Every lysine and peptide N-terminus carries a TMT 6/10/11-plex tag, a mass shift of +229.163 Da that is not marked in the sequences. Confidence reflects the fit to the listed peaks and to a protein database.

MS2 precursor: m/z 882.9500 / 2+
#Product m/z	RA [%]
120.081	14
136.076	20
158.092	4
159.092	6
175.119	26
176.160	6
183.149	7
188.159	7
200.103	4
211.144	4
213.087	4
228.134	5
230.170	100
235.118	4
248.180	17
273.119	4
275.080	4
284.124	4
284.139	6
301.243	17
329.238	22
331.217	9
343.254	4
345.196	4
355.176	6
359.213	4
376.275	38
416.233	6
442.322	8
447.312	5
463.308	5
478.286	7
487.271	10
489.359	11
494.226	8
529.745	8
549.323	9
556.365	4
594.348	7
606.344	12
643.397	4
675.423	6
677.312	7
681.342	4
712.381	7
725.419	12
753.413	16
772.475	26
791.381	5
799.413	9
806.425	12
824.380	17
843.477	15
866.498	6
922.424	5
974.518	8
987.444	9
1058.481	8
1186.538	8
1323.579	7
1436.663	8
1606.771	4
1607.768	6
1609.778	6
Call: VLGGSAEMPWAFDR, probability 99%
PTMs: only the fixed ones
Molecular formula: C77[13C]4H122N19[15N]O22S
Theoretical neutral mass: 1763.8868 Da
Matched intensity: 40%
Bonds covered: 7 of 13
Protein: Hemocyanin type 1 (A0A7R6RYX0)
Measured neutral mass: 1763.885 Da
Termini: one end was not made by the enzyme
Order taken from the database: A6-E7, P9-D13
Fragment matches:
175.119  y1
791.381  y6
922.424  y7
1323.579  y12
1436.663  y13
329.238  b1
442.322  b2
556.365  b4
643.397  b5
843.477  b7
974.518  b8
158.092  y1-17
273.119  y2-17
301.243  a1
228.134  internal-LGG
355.176  internal-PWA
120.081  imm(F)
159.092  imm(W)
230.170  tag ion

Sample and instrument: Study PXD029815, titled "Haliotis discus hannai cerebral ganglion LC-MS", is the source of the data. Source species: Haliotis discus hannai. The sample: run type: fraction series; material: cerebral ganglion; time of day: 00:00 (group D) and 12:00 (group L) mixed in TMT set. Proteolysis was carried out with trypsin. Peptides were fragmented with HCD and the spectra were recorded on LTQ FT.